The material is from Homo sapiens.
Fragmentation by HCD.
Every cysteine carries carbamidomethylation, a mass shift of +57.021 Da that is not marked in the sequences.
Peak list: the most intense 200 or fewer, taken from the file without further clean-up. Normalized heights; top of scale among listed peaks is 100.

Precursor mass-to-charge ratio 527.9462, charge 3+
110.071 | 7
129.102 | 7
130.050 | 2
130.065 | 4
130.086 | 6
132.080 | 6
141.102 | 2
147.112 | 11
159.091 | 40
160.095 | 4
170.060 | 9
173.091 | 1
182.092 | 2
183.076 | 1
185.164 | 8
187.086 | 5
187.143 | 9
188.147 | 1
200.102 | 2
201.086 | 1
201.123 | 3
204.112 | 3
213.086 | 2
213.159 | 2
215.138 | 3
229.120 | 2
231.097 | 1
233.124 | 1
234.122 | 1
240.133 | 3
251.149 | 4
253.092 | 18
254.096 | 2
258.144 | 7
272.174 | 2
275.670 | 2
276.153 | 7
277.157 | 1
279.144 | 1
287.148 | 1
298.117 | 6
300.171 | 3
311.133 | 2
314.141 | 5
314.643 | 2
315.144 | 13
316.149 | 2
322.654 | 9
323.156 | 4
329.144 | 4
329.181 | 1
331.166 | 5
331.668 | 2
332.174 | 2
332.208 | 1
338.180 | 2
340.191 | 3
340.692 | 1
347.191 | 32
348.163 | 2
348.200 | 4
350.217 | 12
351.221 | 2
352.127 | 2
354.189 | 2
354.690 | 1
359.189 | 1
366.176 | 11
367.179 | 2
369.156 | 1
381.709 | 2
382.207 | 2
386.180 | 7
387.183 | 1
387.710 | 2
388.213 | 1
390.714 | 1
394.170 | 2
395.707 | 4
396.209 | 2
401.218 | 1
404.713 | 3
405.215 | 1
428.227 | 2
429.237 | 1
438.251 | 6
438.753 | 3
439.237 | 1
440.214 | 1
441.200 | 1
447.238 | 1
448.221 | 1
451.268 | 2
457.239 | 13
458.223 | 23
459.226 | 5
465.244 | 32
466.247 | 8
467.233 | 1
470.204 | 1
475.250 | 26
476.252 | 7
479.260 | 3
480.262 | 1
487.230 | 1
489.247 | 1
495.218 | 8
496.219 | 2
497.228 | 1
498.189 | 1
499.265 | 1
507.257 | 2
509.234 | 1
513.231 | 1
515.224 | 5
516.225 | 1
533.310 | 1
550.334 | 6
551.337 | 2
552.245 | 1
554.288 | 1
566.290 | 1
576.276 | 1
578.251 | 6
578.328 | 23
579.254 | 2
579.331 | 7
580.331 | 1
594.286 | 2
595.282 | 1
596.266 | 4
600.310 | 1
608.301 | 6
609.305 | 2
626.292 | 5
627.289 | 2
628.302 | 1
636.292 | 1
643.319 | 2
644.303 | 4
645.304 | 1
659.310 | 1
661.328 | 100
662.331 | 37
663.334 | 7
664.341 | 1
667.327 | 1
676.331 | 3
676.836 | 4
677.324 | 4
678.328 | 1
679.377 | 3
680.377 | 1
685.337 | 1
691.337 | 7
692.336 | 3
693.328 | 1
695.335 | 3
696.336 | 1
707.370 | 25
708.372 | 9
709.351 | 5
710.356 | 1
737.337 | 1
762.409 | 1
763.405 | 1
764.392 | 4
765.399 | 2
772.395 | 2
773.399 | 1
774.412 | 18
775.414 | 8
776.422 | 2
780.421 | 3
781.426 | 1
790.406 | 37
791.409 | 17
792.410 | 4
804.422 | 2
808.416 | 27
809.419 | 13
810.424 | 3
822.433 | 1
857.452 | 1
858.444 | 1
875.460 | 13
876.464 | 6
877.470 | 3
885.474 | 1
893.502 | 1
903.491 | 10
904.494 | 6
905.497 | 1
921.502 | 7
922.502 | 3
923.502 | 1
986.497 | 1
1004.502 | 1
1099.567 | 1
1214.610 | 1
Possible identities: {"VIHDIETLWQAEK": "99%"}
Mods: none; Molecular formula: C72H112N18O22; Theoretical neutral mass: 1580.8199 Da; Error: -1.9 ppm; Intensity explained: 83%; Source protein: Peroxisome proliferator-activated receptor delta (PPARD, Q03181); Position in protein: 212-224; Neutral mass: 1580.817 Da; Order taken from the database: V1-I2
Fragment matches:
- H immonium, 110.071
- y1-H2O, 129.102
- y1-NH3, 130.086
- y1, 147.112
- W immonium, 159.091
- W immonium 13C, 160.095
- int(AE-CO), 173.091
- int(AE-H2O), 183.076
- a2, 185.164
- int(TL-CO), 187.143
- int(TL-CO) 13C, 188.147
- int(QA), 200.102
- int(AE), 201.086
- int(ET-H2O), 213.086
- b2, 213.159
- int(TL), 215.138
- y4-H2O^2, 229.120
- int(ET), 231.097
- b4^2, 233.124
- int(IH), 251.149
- int(HD), 253.092
- int(HD) 13C, 254.096
- y2-H2O, 258.144
- int(LW-CO), 272.174
- y2, 276.153
- y2 13C, 277.157
- int(WQ-CO), 287.148
- int(LW), 300.171
- int(QAE-H2O), 311.133
- int(WQ), 315.144
- int(WQ) 13C, 316.149
- y5-NH3^2, 322.654
- y5-NH3^2 13C, 323.156
- int(QAE), 329.144
- y3-H2O, 329.181
- y5^2, 331.166
- y5^2 13C, 331.668
- y5^2 13C2, 332.174
- b3-H2O, 332.208
- y3, 347.191
- b3, 350.217
- b3 13C, 351.221
- b6^2, 354.189
- b6^2 13C, 354.690
- int(IHD), 366.176
- int(IHD) 13C, 367.179
- int(WQA), 386.180
- int(WQA) 13C, 387.183
- y6^2, 387.710
- y6^2 13C, 388.213
- b7-H2O^2, 395.707
- b7-H2O^2 13C, 396.209
- int(TLW), 401.218
- b7^2, 404.713
- b7^2 13C, 405.215
- int(LWQ), 428.227
- b4-H2O, 447.238
- y4-H2O, 457.239
- y4-NH3, 458.223
- y4-NH3 13C, 459.226
- b4, 465.244
- b4 13C, 466.247
- y4, 475.250
- y4 13C, 476.252
- int(IHDI), 479.260
- int(IHDI) 13C, 480.262
- int(HDIE), 495.218
- int(HDIE) 13C, 496.219
- int(LWQA), 499.265
- int(WQAE), 515.224
- int(WQAE) 13C, 516.225
- a5, 550.334
- a5 13C, 551.337
- b9^2, 554.288
- b5, 578.328
- b5 13C, 579.331
- b5 13C2, 580.331
- y10-NH3^2, 608.301
- y5-H2O, 643.319
- y5-NH3, 644.303
- y5-NH3 13C, 645.304
- y5, 661.328
- y5 13C, 662.331
- y5 13C2, 663.334
- y5 13C3, 664.341
- y11-H2O^2, 676.331
- y11-H2O^2 13C, 676.836
- a6, 679.377
- a6 13C, 680.377
- y11^2, 685.337
- b6, 707.370
- b6 13C, 708.372
- b12-H2O^2, 709.351
- y6, 774.412
- y6 13C, 775.414
- y6 13C2, 776.422
- a7, 780.421
- a7 13C, 781.426
- b7-H2O, 790.406
- precursor^2, 791.409
- b7, 808.416
- b7 13C, 809.419
- b7 13C2, 810.424
- y7-H2O, 857.452
- y7, 875.460
- y7 13C, 876.464
- y7 13C2, 877.470
- a8, 893.502
- b8-H2O, 903.491
- b8-H2O 13C, 904.494
- b8-H2O 13C2, 905.497
- b8, 921.502
- b8 13C, 922.502
- b8 13C2, 923.502
- y8-H2O, 986.497
- y8, 1004.502
- y9-H2O, 1099.567
- y10-H2O, 1214.610